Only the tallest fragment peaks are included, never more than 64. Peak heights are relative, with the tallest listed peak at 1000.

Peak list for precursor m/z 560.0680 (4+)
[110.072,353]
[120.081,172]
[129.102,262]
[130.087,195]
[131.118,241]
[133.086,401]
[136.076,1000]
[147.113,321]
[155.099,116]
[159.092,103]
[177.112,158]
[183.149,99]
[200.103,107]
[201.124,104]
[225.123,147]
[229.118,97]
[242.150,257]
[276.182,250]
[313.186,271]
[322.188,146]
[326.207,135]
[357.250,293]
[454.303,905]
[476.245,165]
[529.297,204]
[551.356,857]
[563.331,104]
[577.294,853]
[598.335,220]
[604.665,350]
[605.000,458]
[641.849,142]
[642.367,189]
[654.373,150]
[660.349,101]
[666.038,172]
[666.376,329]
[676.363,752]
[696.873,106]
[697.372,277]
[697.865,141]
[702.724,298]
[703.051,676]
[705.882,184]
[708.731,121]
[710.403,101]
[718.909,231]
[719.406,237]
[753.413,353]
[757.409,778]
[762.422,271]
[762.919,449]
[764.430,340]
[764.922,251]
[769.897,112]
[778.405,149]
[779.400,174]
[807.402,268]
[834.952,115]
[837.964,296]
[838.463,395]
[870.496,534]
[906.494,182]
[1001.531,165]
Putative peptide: IQALHFSLRQLESYPPPLK
Posterior probability: 0.99
PTMs: none
Elemental formula: C105H165N27O27
Theoretical neutral mass: 2236.2368 Da
Precursor error: +2.7 ppm
Bond coverage: 12 of 18
Fragment assignments: 147.113 = y1; 357.250 = y3; 454.303 = y4; 551.356 = y5; 276.182 = y5++; 764.430 = y13++; 837.964 = y14++; 906.494 = y15++; 604.665 = y15+++; 666.038 = y17+++; 708.731 = y18+++; 242.150 = b2; 313.186 = b3; 563.331 = b5; 710.403 = b6; 718.909 = b12++; 762.422 = b13++; 129.102 = y1-H2O; 130.087 = y1-NH3; 225.123 = b2-NH3; 753.413 = b13-H2O++; 834.952 = b14-H2O++; 200.103 = int. QA; 201.124 = int. SL; 322.188 = int. ALH; 110.072 = immonium H; 120.081 = immonium F; 136.076 = immonium Y; 605.000 = y15+++ iso1; 666.376 = y17+++ iso1; 719.406 = b12++ iso1; 762.919 = b13++ iso1; 838.463 = y14++ iso1
Probably mixed in: KAETVLDLMVTNSQK, 3+, precursor 559.64. Ions: 476.245 = y4; 529.297 = b5; 577.294 = y5; 676.363 = y6; 757.409 = b7; 807.402 = y7; 870.496 = b8; 1001.531 = b9

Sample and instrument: The sample material stems from Homo sapiens. Digestion enzyme: trypsin. The method of fragmentation was HCD.